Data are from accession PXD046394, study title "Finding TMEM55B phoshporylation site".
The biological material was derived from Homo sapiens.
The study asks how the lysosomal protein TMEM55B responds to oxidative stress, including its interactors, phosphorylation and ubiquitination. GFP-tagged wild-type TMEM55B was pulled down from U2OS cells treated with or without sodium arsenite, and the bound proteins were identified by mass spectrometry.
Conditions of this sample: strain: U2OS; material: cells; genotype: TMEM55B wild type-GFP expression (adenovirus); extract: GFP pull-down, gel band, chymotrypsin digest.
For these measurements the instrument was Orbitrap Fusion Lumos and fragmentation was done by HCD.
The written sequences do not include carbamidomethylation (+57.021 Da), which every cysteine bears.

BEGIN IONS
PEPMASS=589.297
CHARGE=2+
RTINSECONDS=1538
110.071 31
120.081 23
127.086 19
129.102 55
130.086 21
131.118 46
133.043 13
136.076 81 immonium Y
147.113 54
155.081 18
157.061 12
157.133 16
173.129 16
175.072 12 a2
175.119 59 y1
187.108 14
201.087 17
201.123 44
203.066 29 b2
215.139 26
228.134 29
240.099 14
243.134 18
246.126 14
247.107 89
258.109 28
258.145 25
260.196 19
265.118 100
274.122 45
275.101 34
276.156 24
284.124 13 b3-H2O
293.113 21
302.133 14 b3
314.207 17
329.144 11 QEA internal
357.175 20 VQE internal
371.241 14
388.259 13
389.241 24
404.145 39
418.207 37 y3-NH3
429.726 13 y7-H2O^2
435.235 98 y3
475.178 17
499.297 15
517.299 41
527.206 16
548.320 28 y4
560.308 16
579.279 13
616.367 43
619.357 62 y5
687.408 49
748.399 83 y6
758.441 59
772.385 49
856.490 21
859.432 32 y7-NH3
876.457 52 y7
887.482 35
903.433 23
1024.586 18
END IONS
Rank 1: SDVQEAIPYR
Conf.: near certain, 99%
PTMs: none; Theoretical neutral mass: 1176.5775 Da; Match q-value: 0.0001; From protein: NEDD4-binding protein 2 (N4BP2, Q86UW6); Residues: 1060-1069; Protein's organism: Homo sapiens; Measured neutral mass: 1176.579 Da; Order taken from the database: S1-D2, P8-Y9